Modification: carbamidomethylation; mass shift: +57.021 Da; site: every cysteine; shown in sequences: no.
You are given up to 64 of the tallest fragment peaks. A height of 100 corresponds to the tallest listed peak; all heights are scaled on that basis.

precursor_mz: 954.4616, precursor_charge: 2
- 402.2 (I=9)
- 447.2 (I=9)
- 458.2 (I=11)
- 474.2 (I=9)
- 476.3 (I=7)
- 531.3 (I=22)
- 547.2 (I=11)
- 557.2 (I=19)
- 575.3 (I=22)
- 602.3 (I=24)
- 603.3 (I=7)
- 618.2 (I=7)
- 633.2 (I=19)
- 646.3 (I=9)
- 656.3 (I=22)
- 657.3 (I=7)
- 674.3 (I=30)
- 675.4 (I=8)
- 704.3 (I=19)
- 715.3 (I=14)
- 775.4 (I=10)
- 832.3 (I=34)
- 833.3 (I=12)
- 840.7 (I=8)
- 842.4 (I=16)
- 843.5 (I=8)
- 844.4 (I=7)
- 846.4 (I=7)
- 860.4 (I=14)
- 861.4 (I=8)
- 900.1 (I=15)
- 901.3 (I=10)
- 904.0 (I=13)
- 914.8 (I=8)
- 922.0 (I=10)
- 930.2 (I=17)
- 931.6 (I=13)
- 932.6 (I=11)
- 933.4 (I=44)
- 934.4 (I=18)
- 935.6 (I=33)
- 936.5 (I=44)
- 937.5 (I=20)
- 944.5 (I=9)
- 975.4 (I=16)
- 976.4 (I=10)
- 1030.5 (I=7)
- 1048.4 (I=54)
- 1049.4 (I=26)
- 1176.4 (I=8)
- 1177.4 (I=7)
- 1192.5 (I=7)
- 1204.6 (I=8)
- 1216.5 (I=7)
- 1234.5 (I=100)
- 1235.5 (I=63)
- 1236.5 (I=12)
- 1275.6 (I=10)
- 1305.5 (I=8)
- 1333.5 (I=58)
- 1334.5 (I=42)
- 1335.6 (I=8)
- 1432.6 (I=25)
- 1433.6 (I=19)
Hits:
#1 TPGGYVVWDTGAAWQATK	secure, 99%
Modifications: none | Formula: C88H126N22O26 | Monoisotopic mass: 1906.9214 Da | Share of listed intensity explained: 71% | Order taken from the database: P2-Y5, Q15-K18
Fragment matches: 447.2 [y4], 458.2 [b5-H2O], 476.3 [b5], 547.2 [a6], 557.2 [b6-H2O], 575.3 [b6], 618.2 [y11(2+)], 633.2 [y5], 646.3 [a7], 656.3 [b7-H2O], 657.3 [b7-H2O isotope], 674.3 [b7], 675.4 [b7 isotope], 704.3 [y6], 775.4 [y7], 832.3 [y8], 833.3 [y8 isotope], 842.4 [b8-H2O], 843.5 [b8-H2O isotope], 846.4 [y16-H2O(2+)], 860.4 [b8], 861.4 [b8 isotope], 904.0 [y17(2+)], 933.4 [y9], 934.4 [y9 isotope], 975.4 [b9], 976.4 [b9 isotope], 1030.5 [y10-H2O], 1048.4 [y10], 1049.4 [y10 isotope], 1176.4 [a12], 1204.6 [b12], 1216.5 [y11-H2O], 1234.5 [y11], 1235.5 [y11 isotope], 1275.6 [b13], 1333.5 [y12], 1334.5 [y12 isotope], 1432.6 [y13], 1433.6 [y13 isotope]

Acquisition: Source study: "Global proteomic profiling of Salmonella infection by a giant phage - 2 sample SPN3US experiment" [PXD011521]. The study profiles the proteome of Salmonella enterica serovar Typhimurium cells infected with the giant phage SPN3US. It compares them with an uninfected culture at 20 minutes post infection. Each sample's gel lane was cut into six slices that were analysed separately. Cells pelleted and boiled in SDS buffer; SDS-PAGE with six gel slices per lane; TCEP reduction, iodoacetamide alkylation, trypsin digestion; label-free HPLC-ESI-MS/MS on an LTQ Orbitrap Velos Pro. The protein sample was treated with trypsin for digestion. The instrument in this experiment was LTQ Orbitrap Velos. Fragment masses are of low resolution, good to about 0.5 m/z.